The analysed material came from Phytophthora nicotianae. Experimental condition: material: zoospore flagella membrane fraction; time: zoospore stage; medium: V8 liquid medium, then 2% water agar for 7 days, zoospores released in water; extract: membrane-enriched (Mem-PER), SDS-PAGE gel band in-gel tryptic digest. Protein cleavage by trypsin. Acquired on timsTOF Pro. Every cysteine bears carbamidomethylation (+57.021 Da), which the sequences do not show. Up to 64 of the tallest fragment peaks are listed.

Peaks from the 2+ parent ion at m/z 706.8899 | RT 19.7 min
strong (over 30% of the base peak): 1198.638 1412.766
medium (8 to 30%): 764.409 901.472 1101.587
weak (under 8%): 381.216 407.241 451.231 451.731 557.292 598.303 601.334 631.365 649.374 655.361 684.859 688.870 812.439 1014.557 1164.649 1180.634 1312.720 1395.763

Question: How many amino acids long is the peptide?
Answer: The peptide is 12 residues long.

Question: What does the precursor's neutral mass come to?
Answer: 1411.765 Da, i.e. (m/z − 1.00728) × 2.

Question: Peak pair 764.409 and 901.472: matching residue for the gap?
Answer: The residue mass of histidine (H) is 137.059, which matches the gap of 137.063.

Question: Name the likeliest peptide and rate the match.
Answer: TLPSLHYGQQLR
Conf.: high, 99%

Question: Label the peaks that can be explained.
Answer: 764.409 (y6+), 901.472 (y7+), 451.231 (y7++), 1014.557 (y8+), 1101.587 (y9+), 1198.638 (y10+), 649.374 (b6+), 812.439 (b7+), 1180.634 (y10-H2O+), 381.216 (b4-H2O+), 631.365 (b6-H2O+), 1412.766 (precursor+), 598.303 (int. PSLHY)